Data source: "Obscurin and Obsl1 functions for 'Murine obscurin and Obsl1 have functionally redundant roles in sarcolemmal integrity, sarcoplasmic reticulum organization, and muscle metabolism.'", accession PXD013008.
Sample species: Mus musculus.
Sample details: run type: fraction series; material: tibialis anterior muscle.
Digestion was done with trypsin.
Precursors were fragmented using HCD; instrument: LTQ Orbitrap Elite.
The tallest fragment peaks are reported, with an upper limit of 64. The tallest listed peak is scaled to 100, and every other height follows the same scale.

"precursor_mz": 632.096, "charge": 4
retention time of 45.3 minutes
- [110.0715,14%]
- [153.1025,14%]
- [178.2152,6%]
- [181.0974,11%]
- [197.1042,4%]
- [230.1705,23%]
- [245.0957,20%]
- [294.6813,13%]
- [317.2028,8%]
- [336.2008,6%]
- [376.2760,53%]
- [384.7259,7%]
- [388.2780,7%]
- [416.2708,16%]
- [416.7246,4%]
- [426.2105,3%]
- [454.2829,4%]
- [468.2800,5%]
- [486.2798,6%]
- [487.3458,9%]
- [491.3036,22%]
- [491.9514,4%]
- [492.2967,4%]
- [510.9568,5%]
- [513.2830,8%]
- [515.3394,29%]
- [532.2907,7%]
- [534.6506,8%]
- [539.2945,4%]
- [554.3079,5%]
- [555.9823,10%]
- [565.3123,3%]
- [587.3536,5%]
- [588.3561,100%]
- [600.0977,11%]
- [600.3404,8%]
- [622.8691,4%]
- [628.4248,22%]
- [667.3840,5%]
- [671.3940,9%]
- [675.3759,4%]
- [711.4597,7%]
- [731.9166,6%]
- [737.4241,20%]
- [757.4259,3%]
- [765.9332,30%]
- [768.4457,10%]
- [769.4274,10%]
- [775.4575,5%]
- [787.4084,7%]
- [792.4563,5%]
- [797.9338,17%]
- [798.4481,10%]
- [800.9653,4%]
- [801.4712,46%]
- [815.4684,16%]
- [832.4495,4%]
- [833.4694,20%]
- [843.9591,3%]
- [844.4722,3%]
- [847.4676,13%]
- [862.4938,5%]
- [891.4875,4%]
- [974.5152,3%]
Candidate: (tmt)-SVVLM(ox)SHLGRPDGVPM(ox)PDK(tmt) 99%
Matched intensity: 59%
Bonds covered: 12 of 18
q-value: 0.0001
Peak assignments:
376.2760 → y1
491.3036 → y2
588.3561 → y3
294.6813 → y3++
832.4495 → y5
416.7246 → y5++
317.2028 → b1
416.2708 → b2
515.3394 → b3
628.4248 → b4
775.4575 → b5
862.4938 → b6
769.4274 → b12++
513.2830 → b12+++
797.9338 → b13++
532.2907 → b13+++
847.4676 → b14++
565.3123 → b14+++
671.3940 → y4-CH4SO
768.4457 → y5-CH4SO
384.7259 → y5-CH4SO++
711.4597 → b5-CH4SO
388.2780 → a2
487.3458 → a3
245.0957 → int(PM(ox))
426.2105 → int(GRPD)
110.0715 → imm(H)
230.1705 → cleaved tag